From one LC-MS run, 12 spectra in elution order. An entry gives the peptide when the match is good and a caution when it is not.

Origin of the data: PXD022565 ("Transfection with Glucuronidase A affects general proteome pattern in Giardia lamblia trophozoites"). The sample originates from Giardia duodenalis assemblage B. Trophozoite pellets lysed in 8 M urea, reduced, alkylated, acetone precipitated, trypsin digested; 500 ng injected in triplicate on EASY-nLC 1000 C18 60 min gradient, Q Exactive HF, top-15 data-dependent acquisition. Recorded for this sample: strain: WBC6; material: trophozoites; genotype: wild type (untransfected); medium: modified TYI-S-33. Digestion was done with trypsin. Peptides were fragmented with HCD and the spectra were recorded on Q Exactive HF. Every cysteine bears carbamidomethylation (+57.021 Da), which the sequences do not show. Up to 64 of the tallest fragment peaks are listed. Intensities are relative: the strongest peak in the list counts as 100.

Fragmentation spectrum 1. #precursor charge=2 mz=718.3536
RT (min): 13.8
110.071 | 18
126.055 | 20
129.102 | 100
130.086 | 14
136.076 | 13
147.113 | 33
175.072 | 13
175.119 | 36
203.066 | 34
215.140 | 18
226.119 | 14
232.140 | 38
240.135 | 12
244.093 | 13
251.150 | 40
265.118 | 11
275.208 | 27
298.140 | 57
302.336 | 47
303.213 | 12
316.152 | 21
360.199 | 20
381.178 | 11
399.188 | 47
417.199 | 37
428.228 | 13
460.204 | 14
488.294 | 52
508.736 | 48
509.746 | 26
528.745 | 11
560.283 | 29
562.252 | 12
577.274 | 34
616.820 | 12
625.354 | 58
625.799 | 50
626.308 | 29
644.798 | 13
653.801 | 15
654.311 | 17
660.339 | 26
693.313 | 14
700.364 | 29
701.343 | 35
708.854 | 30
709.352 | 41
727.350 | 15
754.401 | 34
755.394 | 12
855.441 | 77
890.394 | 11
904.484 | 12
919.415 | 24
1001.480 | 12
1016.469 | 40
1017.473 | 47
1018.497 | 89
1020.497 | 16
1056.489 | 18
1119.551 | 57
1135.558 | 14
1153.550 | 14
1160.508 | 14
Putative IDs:
1. DSLTYTEHGQRK picked at isotope +1 - 0.99
Bond coverage: 10 of 11
Fragment matches:
y1-18 129.102
y8 1018.497
y7 855.441
y5 625.354
b3-18 298.140
y9 1119.551
y4 488.294
b4-18 399.188
parent-17^2+ 709.352
b4 417.199
b2 203.066
y6 754.401
y1 147.113
parent-18^2+ 708.854
y9^2+ 560.283
y11^2+ 660.339
b3 316.152
immonium H 110.071
int(LT) 215.140
y1-17 130.086
b11^2+ 644.798
y7^2+ 428.228
a2 175.072
immonium Y 136.076
y8-17 1001.480
y2 303.213
y10^2+ 616.820
b5-18 562.252
int(TY) 265.118

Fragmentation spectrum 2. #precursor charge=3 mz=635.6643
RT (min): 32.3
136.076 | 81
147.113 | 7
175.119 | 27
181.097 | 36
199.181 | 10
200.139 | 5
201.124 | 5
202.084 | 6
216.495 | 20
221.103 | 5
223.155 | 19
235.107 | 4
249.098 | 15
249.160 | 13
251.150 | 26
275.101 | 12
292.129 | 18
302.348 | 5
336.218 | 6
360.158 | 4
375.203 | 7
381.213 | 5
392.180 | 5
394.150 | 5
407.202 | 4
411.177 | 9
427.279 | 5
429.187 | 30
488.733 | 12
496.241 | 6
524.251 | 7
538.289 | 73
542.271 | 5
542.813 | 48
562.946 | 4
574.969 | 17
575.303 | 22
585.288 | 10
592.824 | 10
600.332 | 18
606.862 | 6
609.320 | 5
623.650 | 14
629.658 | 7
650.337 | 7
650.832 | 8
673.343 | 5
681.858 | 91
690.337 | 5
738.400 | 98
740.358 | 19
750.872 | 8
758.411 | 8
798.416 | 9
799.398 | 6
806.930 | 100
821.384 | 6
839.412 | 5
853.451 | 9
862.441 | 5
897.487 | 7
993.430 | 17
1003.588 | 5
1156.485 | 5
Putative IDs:
1. YQHLYDAVNEQVLRR picked at isotope +1 - 0.99
Bond coverage: 7 of 14
Fragment matches:
y13^2+ 806.930
y12^2+ 738.400
y11^2+ 681.858
immonium Y 136.076
y13^3+ 538.289
y9^2+ 542.813
b3 429.187
y1 175.119
int(HL) 251.150
int(HL-28) 223.155
y10^2+ 600.332
b2 292.129
b2-17 275.101
y13-17^2+ 798.416
b3-18 411.177
parent-17^3+ 629.658
y7-17 897.487
y5^2+ 336.218
y11-17^2+ 673.343
int(LYD) 392.180
b4 542.271
y14-17^2+ 862.441
y3-17 427.279

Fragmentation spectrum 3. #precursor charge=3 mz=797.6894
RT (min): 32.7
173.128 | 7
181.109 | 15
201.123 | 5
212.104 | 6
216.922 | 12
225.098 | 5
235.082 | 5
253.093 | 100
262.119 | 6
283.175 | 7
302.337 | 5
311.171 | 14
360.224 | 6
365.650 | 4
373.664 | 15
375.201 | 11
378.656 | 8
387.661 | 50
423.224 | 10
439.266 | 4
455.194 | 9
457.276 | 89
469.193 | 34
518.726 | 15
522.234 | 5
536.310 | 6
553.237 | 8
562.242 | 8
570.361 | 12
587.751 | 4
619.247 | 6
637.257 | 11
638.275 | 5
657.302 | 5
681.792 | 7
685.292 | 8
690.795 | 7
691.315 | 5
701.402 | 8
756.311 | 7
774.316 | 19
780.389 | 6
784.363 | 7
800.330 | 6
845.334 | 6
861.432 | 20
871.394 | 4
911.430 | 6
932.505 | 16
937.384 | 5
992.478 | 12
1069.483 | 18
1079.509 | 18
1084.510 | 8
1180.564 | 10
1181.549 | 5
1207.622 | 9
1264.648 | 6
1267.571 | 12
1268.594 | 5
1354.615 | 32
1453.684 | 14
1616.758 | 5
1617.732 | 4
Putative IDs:
1. HDPEGTHYVSSTSMCMLPGGVK picked at isotope +1 - 0.99
Bond coverage: 13 of 21
Fragment matches:
b2 253.093
y5 457.276
b7^2+ 387.661
b8^2+ 469.193
y13 1354.615
y8 861.432
b7 774.316
y20^2+ 1069.483
y10 1079.509
b9^2+ 518.726
y14 1453.684
int(PGGV) 311.171
y6 570.361
y9 992.478
b6 637.257
int(PEGTHY) 685.292
b10^2+ 562.242
y7 701.402
b7-18^2+ 378.656
b10-18^2+ 553.237
b7-18 756.311
b13-18^2+ 690.795
b6-18 619.247
b15^2+ 845.334
int(PGG) 212.104
y4 360.224
int(PEGTH) 522.234
b2-18 235.082
b8 937.384
y15 1616.758
a2 225.098

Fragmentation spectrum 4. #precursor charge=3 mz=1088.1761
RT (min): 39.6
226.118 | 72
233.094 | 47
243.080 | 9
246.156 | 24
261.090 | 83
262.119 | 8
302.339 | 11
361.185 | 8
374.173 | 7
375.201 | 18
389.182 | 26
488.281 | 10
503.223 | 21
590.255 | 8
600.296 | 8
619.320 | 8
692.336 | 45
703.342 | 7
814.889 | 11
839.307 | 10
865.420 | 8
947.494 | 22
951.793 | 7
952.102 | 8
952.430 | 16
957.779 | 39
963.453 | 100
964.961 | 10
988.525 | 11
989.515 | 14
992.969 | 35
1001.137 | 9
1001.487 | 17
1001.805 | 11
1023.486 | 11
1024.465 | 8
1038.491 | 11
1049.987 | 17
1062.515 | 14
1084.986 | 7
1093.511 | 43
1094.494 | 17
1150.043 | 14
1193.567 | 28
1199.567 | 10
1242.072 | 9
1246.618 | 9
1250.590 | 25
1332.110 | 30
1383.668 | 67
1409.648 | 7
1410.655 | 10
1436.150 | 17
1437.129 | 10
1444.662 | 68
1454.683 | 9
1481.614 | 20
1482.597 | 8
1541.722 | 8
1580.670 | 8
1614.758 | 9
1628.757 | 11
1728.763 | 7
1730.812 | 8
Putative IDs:
1. EMIPQYNSLSNGPTTSSAPSHDSQLMIEAR picked at isotope +1 - 0.99
Bond coverage: 21 of 29
Fragment matches:
y27^3+ 963.453
b2 261.090
int(PQ) 226.118
y27^2+ 1444.662
y12 1383.668
a2 233.094
y12^2+ 692.336
y21^2+ 1093.511
y19^2+ 992.969
y25^2+ 1332.110
y23^2+ 1193.567
int(PQY) 389.182
y24^2+ 1250.590
y2 246.156
y8 947.494
int(PQYN) 503.223
y3 375.201
y27-17^2+ 1436.150
y20^2+ 1049.987
y22^2+ 1150.043
y9 1062.515
y15^2+ 814.889
y15 1628.757
y10 1199.567
y4 488.281
y13 1454.683
b2-18 243.080
y24-17^2+ 1242.072
y10^2+ 600.296
y5 619.320
y16^2+ 865.420
y14 1541.722
int(PQYNS) 590.255
b3 374.173
int(PQYNSL) 703.342
y21-17^2+ 1084.986

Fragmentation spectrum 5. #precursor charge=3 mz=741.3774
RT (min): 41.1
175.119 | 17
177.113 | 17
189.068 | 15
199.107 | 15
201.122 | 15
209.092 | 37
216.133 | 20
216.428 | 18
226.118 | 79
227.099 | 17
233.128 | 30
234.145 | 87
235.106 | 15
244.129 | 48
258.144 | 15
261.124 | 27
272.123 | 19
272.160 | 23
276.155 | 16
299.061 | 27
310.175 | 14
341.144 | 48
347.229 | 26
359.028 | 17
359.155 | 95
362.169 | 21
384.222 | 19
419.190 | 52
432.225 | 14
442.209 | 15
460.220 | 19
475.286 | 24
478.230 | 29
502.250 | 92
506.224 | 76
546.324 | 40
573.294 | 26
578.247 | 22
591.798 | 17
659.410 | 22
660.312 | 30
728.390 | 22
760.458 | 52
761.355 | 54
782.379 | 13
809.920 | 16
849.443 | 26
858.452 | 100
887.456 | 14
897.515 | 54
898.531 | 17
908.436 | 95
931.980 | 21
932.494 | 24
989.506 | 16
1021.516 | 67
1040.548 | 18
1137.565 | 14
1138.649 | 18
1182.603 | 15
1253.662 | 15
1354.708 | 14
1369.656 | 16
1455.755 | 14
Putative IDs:
1. DKDFPYTTDQLHTIAGAISK picked at isotope +1 - 0.99
Bond coverage: 15 of 19
Fragment matches:
y16^2+ 858.452
b3 359.155
y2 234.145
b2-18 226.118
b4 506.224
y9 897.515
y8 760.458
b3-18 341.144
b2 244.129
y6 546.324
int(PY-28) 233.128
a4 478.230
int(PY) 261.124
y16-18^2+ 849.443
y3 347.229
y5 475.286
int(AIS) 272.160
y14^2+ 728.390
y7 659.410
int(PYTTD) 578.247
int(PYT) 362.169
y17^2+ 931.980
a2 216.133
y11 1138.649
b2-17 227.099
y15^2+ 809.920
y18^2+ 989.506
y4-17^2+ 201.122
y12 1253.662
y14 1455.755
y13 1354.708

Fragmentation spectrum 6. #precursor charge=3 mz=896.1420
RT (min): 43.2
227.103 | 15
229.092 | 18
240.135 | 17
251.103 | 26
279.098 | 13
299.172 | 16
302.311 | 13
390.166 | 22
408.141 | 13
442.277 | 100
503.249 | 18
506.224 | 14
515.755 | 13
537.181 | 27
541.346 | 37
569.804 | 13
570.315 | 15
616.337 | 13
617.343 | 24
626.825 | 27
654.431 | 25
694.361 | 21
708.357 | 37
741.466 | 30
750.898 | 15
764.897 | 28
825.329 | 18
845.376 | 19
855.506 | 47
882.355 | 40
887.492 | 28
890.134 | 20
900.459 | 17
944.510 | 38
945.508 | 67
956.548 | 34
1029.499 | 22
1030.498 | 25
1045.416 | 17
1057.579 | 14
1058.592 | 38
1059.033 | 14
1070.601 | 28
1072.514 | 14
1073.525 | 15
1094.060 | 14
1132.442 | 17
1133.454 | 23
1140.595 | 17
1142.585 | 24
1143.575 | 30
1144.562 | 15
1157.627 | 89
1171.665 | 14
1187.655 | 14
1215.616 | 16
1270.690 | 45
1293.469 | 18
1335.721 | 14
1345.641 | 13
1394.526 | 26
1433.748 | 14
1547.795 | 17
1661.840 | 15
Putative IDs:
1. KQEIAGFLHNNYLSNTNSIVPVAR picked at isotope +1 - 0.99
Bond coverage: 15 of 23
Fragment matches:
y4 442.277
y11 1157.627
y8 855.506
y12 1270.690
b12^2+ 708.357
y5 541.346
y9 956.548
y7 741.466
b8 887.492
y10 1070.601
b13^2+ 764.897
b11^2+ 626.825
y6 654.431
parent-17^3+ 890.134
int(NN) 229.092
b2-17 240.135
y14 1547.795
y11-17 1140.595
y15 1661.840
b5 570.315
y13 1433.748
y20^2+ 1094.060
b10^2+ 569.804

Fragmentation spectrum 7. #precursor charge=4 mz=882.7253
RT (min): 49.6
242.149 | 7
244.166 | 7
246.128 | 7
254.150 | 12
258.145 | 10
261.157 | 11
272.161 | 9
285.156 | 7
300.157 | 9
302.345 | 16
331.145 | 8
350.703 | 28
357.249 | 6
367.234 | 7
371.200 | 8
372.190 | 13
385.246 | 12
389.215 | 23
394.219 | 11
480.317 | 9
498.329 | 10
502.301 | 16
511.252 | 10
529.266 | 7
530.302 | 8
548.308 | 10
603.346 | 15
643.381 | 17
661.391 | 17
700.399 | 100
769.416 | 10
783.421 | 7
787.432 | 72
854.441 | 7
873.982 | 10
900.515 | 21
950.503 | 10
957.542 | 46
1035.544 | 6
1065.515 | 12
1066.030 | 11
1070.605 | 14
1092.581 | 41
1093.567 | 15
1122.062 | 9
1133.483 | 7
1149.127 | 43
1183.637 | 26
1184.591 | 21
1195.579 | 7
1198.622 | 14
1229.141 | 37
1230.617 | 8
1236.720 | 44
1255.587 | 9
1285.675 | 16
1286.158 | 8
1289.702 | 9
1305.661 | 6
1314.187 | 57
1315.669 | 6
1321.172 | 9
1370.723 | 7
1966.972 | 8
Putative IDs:
1. IGTLLYPKPITSIEQEREDICLGLSPTIQNK picked at isotope +1 - 0.99
Bond coverage: 18 of 30
Fragment matches:
y6 700.399
y7 787.432
b23^2+ 1314.187
y9 957.542
b20^2+ 1149.127
b19^2+ 1092.581
b21^2+ 1229.141
y6^2+ 350.703
y3 389.215
y8 900.515
b6-18 643.381
b6 661.391
y4 502.301
b22^2+ 1285.675
y5 603.346
y10 1070.605
y3-17 372.190
b4 385.246
y18^2+ 1065.515
b3-18 254.150
y7^2+ 394.219
y2 261.157
y7-18 769.416
b5 498.329
int(GLS) 258.145
b3 272.161
b5-18 480.317
y23^2+ 1321.172
y19^2+ 1122.062
int(CLG) 331.145
a3 244.166
b24^2+ 1370.723
int(IQ) 242.149
b4-18 367.234
a4 357.249
b23-17^2+ 1305.661

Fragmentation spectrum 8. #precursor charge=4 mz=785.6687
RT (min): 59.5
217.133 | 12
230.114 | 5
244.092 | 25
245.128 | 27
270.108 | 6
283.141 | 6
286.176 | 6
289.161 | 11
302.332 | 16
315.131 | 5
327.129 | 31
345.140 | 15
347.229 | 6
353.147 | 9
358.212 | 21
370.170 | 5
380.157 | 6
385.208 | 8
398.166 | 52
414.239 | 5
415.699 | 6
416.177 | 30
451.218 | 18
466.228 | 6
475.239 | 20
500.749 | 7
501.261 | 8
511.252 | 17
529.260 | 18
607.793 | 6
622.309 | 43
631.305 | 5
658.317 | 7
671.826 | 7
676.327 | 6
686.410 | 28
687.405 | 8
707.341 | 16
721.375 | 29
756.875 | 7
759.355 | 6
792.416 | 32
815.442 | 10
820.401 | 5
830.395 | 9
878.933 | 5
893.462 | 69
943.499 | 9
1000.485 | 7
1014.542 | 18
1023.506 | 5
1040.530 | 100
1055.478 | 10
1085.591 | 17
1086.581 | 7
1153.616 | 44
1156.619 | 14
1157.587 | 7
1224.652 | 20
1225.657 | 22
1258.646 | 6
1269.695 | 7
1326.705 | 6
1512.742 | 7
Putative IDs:
1. HNEHLAQAVVDAGAVPFLIAAAQEPELSLK picked at isotope +1 - 0.99
Bond coverage: 17 of 29
Fragment matches:
b23-18^2+ 1153.616
y6 686.410
int(DAG) 244.092
int(PFL) 358.212
y9 1014.542
b8^2+ 451.218
y10 1085.591
b14^2+ 707.341
y11 1156.619
y7 815.442
y8 943.499
b7 830.395
int(AVVD) 385.208
b15^2+ 756.875
b13^2+ 671.826
b9^2+ 500.749
b9 1000.485
b15 1512.742
y12 1269.695
b7^2+ 415.699
b11^2+ 607.793
y5-18^2+ 286.176
y3 347.229
int(DAGA) 315.131
b17^2+ 878.933
b5 631.305

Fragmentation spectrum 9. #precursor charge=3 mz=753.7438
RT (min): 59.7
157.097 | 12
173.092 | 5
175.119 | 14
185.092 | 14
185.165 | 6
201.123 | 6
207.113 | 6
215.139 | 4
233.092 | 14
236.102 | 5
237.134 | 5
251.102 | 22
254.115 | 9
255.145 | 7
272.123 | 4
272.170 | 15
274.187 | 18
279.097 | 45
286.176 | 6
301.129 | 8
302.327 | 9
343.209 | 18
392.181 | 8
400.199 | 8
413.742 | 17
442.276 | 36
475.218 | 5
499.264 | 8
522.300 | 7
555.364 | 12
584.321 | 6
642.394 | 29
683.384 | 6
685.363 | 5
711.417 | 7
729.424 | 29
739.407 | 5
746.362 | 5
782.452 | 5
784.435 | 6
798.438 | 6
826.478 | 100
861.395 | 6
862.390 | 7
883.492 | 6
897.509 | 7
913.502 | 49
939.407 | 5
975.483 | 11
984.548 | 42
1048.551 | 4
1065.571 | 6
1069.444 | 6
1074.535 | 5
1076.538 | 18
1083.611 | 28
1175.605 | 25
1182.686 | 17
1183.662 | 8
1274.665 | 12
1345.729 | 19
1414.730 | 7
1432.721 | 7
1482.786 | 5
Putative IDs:
1. YDLTALVHYVVASPSSIVAPR picked at isotope +1 - 0.99
Bond coverage: 16 of 20
Fragment matches:
y8 826.478
y9 913.502
b2 279.097
y10 984.548
y4 442.276
y6 642.394
y7 729.424
y11 1083.611
b10 1175.605
a2 251.102
b12 1345.729
b9 1076.538
y3 343.209
y12 1182.686
y8^2+ 413.742
y2 272.170
y1 175.119
int(SP) 185.092
b11 1274.665
y5 555.364
int(SP-28) 157.097
int(SPS-18) 254.115
b3 392.181
int(HY) 301.129
int(VHYV) 499.264
int(VHY) 400.199
b13-18 1414.730
y7-18 711.417
y2-17 255.145
int(SI) 201.123
y17^2+ 883.492
int(LTA) 286.176
y14 1482.786
b4-18 475.218
int(TA) 173.092
int(VH) 237.134
int(LT) 215.139
int(SPS) 272.123
a9 1048.551

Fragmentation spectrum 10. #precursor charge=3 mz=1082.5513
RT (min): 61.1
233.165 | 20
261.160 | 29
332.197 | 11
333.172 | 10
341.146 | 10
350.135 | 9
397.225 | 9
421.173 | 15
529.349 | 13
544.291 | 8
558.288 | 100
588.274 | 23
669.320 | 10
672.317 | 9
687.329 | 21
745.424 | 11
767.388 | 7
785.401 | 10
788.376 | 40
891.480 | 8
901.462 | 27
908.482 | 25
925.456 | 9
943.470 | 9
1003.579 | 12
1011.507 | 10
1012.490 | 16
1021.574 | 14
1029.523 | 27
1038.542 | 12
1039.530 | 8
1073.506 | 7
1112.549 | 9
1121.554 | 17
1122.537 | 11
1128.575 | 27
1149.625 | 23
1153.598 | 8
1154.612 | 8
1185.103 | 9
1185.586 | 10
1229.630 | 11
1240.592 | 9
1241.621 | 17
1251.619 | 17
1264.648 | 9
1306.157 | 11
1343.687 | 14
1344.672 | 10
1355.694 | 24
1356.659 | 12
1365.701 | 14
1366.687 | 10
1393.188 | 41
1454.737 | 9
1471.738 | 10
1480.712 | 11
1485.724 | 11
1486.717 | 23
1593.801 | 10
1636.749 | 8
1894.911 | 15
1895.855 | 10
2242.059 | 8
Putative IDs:
1. LFAKPWLFPHLGEDLDTDGALYTDILAGR picked at isotope +1 - 0.90
Bond coverage: 17 of 28
Fragment matches:
y25^2+ 1393.188
b2 261.160
y8 908.482
y11 1149.625
a2 233.165
b22-18^2+ 1241.621
y21^2+ 1121.554
y23^2+ 1251.619
y18 1894.911
y9 1021.574
y13 1365.701
y5 529.349
b8 1003.579
y7 745.424
y14 1480.712
b3 332.197
y24^2+ 1344.672
y15 1593.801
b26^2+ 1471.738
y12 1264.648
int(PWL) 397.225
b20^2+ 1112.549
int(PWLF) 544.291
b18-18^2+ 1039.530
y21 2242.059

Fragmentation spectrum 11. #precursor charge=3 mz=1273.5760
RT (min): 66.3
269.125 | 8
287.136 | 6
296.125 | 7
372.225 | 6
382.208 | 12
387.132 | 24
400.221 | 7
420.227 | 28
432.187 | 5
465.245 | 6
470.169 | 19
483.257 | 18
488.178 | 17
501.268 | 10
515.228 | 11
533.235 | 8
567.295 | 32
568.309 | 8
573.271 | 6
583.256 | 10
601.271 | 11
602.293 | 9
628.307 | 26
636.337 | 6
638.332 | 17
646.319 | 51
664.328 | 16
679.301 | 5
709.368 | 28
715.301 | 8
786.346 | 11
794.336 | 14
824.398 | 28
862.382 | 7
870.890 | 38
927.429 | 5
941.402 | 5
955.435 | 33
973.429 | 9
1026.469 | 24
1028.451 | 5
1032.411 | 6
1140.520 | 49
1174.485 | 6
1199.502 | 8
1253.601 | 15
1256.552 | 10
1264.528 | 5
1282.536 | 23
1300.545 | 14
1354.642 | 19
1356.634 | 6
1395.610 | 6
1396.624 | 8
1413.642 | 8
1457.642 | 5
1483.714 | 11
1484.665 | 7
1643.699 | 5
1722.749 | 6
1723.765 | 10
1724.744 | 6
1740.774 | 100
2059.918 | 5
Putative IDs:
1. GAGTLTYPETFGFDFSGN(+0.98)TLPCETINAMDAAFCIK picked at isotope +1 - 0.65
2. GAGTLTYPETFGFDFSGNTLPCETINAMDAAFCIK picked at isotope +2 - 0.20
Fragment matches (first sequence):
y15 1740.774
b7-18 646.319
y10 1140.520
y15^2+ 870.890
y8 955.435
y4 567.295
y3 420.227
y6 709.368
y7 824.398
int(PCE) 387.132
y9 1026.469
y12 1354.642
b6-18 483.257
int(PCET) 488.178
y5 638.332
b7 664.328
y11 1253.601
b5-18 382.208
b6 501.268
y15-17 1723.765
b4-18 269.125
y15-17^2+ 862.382
b5 400.221
b4 287.136
a7 636.337
y15-18 1722.749
a5 372.225
y16^2+ 927.429
b20-18 2059.918
b14 1457.642
y14 1643.699

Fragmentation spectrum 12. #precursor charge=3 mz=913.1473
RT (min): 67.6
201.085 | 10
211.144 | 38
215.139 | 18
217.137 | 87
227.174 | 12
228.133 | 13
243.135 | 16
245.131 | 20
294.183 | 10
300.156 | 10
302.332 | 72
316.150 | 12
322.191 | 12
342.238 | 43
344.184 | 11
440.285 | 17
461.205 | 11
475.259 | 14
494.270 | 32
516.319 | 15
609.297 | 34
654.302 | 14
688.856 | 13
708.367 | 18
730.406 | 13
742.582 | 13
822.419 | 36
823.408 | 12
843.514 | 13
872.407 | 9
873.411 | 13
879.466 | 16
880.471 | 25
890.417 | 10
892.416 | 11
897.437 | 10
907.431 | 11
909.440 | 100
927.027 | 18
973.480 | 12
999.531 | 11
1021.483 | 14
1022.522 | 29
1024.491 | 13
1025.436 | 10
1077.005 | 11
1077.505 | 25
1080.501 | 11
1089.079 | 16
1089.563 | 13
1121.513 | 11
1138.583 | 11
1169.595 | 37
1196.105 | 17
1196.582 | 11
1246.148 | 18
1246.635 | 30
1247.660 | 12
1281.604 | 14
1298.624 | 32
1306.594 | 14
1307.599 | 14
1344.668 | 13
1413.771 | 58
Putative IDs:
1. MITDVCYPTLKPLSSWIVDLIDR picked at isotope +2 - 0.65
2. another sequence or form - 0.35
Fragment matches:
a2 217.137
y12 1413.771
b2 245.131
y16^2+ 927.027
y21^2+ 1246.148
y4 516.319
y6 730.406
b4 461.205